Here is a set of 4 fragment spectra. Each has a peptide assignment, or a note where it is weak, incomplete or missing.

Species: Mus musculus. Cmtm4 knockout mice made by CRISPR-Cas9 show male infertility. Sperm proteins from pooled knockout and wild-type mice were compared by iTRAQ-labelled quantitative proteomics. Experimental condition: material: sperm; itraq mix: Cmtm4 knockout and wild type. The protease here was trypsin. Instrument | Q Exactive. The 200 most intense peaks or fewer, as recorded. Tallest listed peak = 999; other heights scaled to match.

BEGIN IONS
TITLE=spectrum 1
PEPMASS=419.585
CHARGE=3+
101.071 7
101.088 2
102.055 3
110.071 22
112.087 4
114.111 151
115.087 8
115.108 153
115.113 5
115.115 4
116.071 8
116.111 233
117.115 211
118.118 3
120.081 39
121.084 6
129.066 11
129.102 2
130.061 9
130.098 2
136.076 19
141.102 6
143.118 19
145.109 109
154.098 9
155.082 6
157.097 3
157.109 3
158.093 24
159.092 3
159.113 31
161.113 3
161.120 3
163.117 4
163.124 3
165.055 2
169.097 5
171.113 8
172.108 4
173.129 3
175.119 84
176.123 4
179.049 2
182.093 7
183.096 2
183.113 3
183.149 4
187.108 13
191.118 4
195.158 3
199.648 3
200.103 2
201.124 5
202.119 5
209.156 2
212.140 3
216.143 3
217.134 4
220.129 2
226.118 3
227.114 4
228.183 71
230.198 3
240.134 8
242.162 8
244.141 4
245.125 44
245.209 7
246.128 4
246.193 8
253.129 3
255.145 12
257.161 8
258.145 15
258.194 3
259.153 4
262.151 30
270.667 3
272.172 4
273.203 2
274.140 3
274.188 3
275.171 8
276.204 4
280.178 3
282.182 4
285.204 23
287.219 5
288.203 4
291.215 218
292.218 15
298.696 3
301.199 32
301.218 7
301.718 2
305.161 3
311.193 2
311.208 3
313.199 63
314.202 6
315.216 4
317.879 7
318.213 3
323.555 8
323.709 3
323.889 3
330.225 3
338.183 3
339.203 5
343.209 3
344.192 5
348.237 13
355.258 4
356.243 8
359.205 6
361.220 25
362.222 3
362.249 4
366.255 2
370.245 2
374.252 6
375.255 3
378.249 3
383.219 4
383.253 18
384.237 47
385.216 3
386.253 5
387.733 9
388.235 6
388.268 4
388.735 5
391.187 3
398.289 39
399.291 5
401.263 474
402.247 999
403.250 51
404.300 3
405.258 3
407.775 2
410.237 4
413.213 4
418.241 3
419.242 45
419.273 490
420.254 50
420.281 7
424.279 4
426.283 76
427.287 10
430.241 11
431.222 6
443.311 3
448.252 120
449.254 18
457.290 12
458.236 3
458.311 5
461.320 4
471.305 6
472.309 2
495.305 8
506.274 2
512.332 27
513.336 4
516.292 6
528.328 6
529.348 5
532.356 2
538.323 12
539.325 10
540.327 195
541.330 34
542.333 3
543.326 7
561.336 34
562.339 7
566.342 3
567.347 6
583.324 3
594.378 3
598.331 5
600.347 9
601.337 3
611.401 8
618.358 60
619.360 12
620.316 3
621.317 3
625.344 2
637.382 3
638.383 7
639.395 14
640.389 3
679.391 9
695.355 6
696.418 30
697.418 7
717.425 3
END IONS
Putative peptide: [iTRAQ4plex]-PAINVGLSVSR (confidence 99%)
Modifications: an iTRAQ 4-plex tag on the N-terminus
Theoretical neutral mass: 1255.7370 Da
Cleavages seen: 10 of 10
Assigned peaks:
112.087	imm R-NH3
114.111	reporter
115.108	reporter
115.113	reporter
115.115	reporter
116.111	reporter
117.115	reporter
118.118	reporter M+1
145.109	whole tag
157.109	y1-H2O+
158.093	y1-NH3+
172.108	y3-H2O++
175.119	y1+
176.123	y1+ M+1
240.134	internal-GLS-H2O
242.162	b1+
244.141	y2-H2O+
245.125	y2-NH3+
246.128	y2-NH3+ M+1
258.145	internal-GLS
262.151	y2+
274.140	internal-SVS
285.204	a2+
313.199	b2+
314.202	b2+ M+1
339.203	y10+++
343.209	y3-H2O+
344.192	y3-NH3+
361.220	y3+
362.222	y3+ M+1
398.289	a3+
399.291	a3+ M+1
426.283	b3+
427.287	b3+ M+1
430.241	y4-H2O+
431.222	y4-NH3+
448.252	y4+
449.254	y4+ M+1
512.332	a4+
513.336	a4+ M+1
540.327	b4+
541.330	b4+ M+1
542.333	b4+ M+2
543.326	y5-H2O+
561.336	y5+
562.339	y5+ M+1
600.347	y6-H2O+
601.337	y6-NH3+
611.401	a5+
618.358	y6+
619.360	y6+ M+1
639.395	b5+
679.391	b6-NH3+
696.418	b6+
697.418	b6+ M+1
717.425	y7+

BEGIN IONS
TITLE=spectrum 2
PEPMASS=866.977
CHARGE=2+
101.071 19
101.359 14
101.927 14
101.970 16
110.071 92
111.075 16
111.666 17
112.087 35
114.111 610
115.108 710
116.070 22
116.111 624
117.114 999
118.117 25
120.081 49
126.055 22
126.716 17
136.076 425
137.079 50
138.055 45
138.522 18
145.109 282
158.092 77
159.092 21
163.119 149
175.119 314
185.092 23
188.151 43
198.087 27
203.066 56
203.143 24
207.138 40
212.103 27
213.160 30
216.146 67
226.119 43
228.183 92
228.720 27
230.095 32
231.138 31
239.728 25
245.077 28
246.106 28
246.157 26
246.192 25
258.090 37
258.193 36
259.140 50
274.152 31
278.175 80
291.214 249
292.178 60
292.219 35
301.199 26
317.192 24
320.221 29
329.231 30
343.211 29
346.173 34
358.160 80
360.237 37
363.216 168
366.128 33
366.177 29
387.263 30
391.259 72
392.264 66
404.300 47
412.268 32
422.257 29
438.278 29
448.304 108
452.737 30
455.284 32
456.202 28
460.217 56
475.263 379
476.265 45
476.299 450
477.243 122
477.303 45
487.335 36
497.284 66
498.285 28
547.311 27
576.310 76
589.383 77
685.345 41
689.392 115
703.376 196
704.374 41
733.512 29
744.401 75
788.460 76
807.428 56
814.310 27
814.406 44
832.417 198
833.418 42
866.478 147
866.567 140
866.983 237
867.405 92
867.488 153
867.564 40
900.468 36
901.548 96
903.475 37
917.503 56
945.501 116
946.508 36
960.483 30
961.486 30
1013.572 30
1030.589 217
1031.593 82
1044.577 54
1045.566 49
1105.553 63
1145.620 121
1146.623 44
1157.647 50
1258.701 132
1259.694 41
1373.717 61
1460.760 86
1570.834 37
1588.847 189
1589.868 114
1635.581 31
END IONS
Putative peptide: [iTRAQ4plex]-KSDIDEIVLVGGSTR (confidence 75%); else K[iTRAQ4plex]SDIDEIVLVGGSTR (confidence 25%)
The doubt is over which residue is modified.
Assigned peaks (best match):
112.087	imm R-NH3
114.111	reporter
115.108	reporter
116.111	reporter
117.114	reporter
118.117	reporter M+1
145.109	whole tag
158.092	y1-NH3+
175.119	y1+
259.140	y2-NH3+
343.211	b2-NH3+
346.173	y3-NH3+
358.160	internal-IDE
360.237	b2+
455.284	internal-EIVL
460.217	y5-NH3+
475.263	b3+
476.265	b3+ M+1
477.243	y5+
576.310	y6+
689.392	y7+
703.376	b5+
704.374	b5+ M+1
788.460	y8+
814.406	b6-H2O+
832.417	b6+
833.418	b6+ M+1
866.983	precursor++
867.488	precursor++ M+1
901.548	y9+
917.503	a7+
945.501	b7+
946.508	b7+ M+1
1013.572	y10-NH3+
1030.589	y10+
1031.593	y10+ M+1
1044.577	b8+
1145.620	y11+
1146.623	y11+ M+1
1157.647	b9+
1258.701	y12+
1259.694	y12+ M+1
1373.717	y13+
1460.760	y14+

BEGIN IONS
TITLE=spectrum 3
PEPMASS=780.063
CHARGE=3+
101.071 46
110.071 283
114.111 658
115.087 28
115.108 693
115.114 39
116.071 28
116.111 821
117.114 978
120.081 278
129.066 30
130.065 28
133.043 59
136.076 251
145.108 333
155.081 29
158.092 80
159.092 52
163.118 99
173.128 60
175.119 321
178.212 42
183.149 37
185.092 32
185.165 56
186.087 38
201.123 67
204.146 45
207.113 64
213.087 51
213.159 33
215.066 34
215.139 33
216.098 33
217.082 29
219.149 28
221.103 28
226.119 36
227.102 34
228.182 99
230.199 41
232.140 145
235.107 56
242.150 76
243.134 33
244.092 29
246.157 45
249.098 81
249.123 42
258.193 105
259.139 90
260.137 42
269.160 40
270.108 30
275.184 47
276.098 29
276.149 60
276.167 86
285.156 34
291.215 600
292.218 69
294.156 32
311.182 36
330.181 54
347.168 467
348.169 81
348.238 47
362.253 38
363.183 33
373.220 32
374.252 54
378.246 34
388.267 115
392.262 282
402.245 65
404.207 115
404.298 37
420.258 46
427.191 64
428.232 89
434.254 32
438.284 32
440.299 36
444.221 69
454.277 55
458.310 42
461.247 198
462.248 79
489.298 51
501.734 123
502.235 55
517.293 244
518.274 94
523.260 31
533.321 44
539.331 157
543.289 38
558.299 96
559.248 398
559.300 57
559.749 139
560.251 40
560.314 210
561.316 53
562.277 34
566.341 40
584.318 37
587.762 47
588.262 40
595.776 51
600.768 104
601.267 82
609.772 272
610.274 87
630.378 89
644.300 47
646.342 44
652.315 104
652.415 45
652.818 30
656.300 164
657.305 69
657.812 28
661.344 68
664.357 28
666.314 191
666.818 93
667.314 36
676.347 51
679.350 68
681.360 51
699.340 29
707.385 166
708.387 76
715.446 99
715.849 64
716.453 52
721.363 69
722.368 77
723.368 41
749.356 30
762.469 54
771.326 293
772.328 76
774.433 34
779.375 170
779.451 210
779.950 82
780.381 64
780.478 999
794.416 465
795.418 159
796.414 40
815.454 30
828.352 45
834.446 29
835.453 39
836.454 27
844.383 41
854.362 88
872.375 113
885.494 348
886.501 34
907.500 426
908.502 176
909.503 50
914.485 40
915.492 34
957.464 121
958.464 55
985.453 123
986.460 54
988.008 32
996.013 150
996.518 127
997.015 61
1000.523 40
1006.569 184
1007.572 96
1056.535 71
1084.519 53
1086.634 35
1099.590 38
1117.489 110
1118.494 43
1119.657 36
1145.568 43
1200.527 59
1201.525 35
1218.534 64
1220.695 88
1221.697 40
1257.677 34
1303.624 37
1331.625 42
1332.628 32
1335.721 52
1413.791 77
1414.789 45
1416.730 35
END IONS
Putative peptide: [iTRAQ4plex]-SDPGRETDDTLVLSFVGQTR at M+1 (confidence 99%)
Modifications: an iTRAQ 4-plex tag on the N-terminus
Theoretical neutral mass: 2336.1730 Da
Cleavages seen: 14 of 19
Assigned peaks:
101.071	imm Q
114.111	reporter
115.108	reporter
115.114	reporter
116.111	reporter
117.114	reporter
120.081	imm F
145.108	whole tag
155.081	internal-PG
158.092	y1-NH3+
173.128	internal-LS-CO
175.119	y1+
185.092	internal-DP-CO
185.165	internal-LV-CO
186.087	internal-GQ
201.123	internal-LS
204.146	a1+
207.113	internal-SF-CO
213.087	internal-DP
213.159	internal-LV
215.139	internal-TL
217.082	internal-TD
232.140	b1+
235.107	internal-SF
259.139	y2-NH3+
270.108	internal-DPG
276.167	y2+
285.156	internal-VGQ
311.182	internal-PGR
347.168	b2+
348.169	b2+ M+1
444.221	b3+
461.247	y4+
462.248	y4+ M+1
501.734	b8++
502.235	b8++ M+1
543.289	y5-NH3+
559.248	b9++
559.749	b9++ M+1
560.251	b9++ M+2
560.314	y5+
561.316	y5+ M+1
600.768	b10-H2O++
601.267	b10-H2O++ M+1
609.772	b10++
610.274	b10++ M+1
656.300	internal-PGRETD
657.305	internal-PGRETD M+1
666.314	b11++
666.818	b11++ M+1
667.314	b11++ M+2
707.385	y6+
708.387	y6+ M+1
715.849	b12++
794.416	y7+
795.418	y7+ M+1
907.500	y8+
908.502	y8+ M+1
909.503	y8+ M+2
996.013	y18++
996.518	y18++ M+1
997.015	y18++ M+2
1006.569	y9+
1007.572	y9+ M+1
1117.489	b9+
1118.494	b9+ M+1
1119.657	y10+
1200.527	b10-H2O+
1201.525	b10-H2O+ M+1
1218.534	b10+
1220.695	y11+
1221.697	y11+ M+1
1303.624	a11+
1331.625	b11+
1332.628	b11+ M+1
1335.721	y12+

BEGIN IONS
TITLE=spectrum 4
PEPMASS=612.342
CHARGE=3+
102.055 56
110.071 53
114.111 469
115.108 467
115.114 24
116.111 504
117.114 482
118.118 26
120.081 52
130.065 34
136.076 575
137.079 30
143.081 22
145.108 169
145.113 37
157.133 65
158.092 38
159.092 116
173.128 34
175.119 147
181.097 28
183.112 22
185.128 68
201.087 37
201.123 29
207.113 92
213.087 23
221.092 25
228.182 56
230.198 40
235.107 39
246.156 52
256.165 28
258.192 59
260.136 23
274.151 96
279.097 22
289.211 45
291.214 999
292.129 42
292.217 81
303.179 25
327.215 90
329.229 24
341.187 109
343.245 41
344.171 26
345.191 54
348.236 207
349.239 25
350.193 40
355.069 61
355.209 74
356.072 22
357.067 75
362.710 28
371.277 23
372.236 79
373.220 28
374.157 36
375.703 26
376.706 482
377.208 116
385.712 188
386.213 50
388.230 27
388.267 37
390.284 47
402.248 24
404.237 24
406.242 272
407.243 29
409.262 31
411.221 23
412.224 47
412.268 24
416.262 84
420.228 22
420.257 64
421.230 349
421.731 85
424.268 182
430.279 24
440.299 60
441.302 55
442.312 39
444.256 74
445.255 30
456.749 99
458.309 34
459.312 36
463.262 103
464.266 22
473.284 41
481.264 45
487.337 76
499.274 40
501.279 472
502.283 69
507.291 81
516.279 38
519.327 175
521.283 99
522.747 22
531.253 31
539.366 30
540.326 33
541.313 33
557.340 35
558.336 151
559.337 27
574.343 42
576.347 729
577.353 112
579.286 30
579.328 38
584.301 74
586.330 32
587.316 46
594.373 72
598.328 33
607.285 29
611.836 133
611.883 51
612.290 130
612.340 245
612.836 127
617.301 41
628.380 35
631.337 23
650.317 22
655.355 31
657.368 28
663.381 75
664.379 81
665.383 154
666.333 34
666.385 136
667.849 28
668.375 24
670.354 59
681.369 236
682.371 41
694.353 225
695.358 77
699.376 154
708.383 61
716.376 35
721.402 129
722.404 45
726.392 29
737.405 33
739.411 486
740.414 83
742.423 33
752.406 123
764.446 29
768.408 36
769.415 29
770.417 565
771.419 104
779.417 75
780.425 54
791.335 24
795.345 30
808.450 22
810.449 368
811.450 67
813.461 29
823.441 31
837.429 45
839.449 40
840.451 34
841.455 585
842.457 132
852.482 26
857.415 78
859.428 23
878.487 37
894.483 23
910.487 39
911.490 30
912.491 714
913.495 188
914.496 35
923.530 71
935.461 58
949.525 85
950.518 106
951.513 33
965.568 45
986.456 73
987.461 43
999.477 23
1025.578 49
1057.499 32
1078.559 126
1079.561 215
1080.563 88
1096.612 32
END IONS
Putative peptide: [iTRAQ4plex]-INEPTAAALAYGLDK[iTRAQ4plex] (confidence 50%); else [iTRAQ4plex]-INEPTAAAIAYGLDK[iTRAQ4plex] (confidence 50%)
These differ only by I and L, which have the same mass.
Assigned peaks (best match):
102.055	imm E
114.111	reporter
115.108	reporter
115.114	reporter
116.111	reporter
117.114	reporter
118.118	reporter M+1
136.076	imm Y
137.079	imm Y M+1
143.081	internal-AA
145.108	whole tag
157.133	internal-AL-CO
185.128	internal-AL
207.113	internal-AY-CO
221.092	internal-YG
230.198	a1+
235.107	internal-AY
256.165	internal-AAL
258.192	b1+
291.214	y1+
292.129	internal-AYG
292.217	y1+ M+1
355.209	b2-NH3+
372.236	b2+
388.230	y2-H2O+
406.242	y2+
407.243	y2+ M+1
473.284	a3+
501.279	b3+
502.283	b3+ M+1
519.327	y3+
558.336	y4-H2O+
559.337	y4-H2O+ M+1
576.347	y4+
577.353	y4+ M+1
598.328	b4+
612.340	precursor+++
681.369	b5-H2O+
682.371	b5-H2O+ M+1
699.376	b5+
721.402	y5-H2O+
722.404	y5-H2O+ M+1
739.411	y5+
740.414	y5+ M+1
742.423	a6+
752.406	b6-H2O+
770.417	b6+
771.419	b6+ M+1
810.449	y6+
811.450	y6+ M+1
813.461	a7+
823.441	b7-H2O+
841.455	b7+
842.457	b7+ M+1
894.483	b8-H2O+
912.491	b8+
913.495	b8+ M+1
914.496	b8+ M+2
923.530	y7+
1025.578	b9+
1096.612	b10+